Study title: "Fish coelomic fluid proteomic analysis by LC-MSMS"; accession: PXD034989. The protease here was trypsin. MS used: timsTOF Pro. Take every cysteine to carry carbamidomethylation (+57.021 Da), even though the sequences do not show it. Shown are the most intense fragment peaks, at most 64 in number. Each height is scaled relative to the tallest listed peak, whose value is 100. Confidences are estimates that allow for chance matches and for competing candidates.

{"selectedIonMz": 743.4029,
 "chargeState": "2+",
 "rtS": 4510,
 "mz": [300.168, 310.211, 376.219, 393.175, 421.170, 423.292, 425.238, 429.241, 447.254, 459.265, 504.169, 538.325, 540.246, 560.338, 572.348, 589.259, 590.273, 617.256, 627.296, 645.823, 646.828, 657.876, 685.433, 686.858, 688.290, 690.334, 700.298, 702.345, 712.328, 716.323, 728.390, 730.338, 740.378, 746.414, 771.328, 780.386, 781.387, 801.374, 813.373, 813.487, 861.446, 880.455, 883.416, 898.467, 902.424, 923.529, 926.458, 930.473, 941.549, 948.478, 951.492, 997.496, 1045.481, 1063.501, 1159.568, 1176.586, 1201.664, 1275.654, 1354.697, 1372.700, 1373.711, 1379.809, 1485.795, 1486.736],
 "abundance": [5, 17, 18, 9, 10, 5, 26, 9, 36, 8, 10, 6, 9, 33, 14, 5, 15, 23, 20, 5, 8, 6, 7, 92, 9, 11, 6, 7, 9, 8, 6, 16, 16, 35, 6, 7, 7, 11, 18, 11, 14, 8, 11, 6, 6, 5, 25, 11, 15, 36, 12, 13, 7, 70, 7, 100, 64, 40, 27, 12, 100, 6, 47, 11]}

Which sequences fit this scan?
IPVLDSDWLATQK
Conf.: 99%

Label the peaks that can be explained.
y3: 376.219
y4: 447.254
y5: 560.338
y6: 746.414
y7: 861.446
y8: 948.478
y9: 1063.501
y10: 1176.586
y11: 1275.654
y12: 1372.700
y12^2+: 686.858
b3: 310.211
b4: 423.292
b5: 538.325
b7: 740.378
b8: 926.458
y4-18: 429.241
y8-18: 930.473
y9-18: 1045.481
y10-17: 1159.568
y12-18: 1354.697
a8: 898.467
prec: 1485.795
int. WL: 300.168
int. PVLD: 425.238
int. DSDW: 504.169
int. PVLDSD: 627.296
Looks chimeric with: TAIPYQQLLGLNR/2 at m/z 743.92, with y4 459.265, y5 572.348, y6 685.433, y7 813.487, y8 941.549, y10 1201.664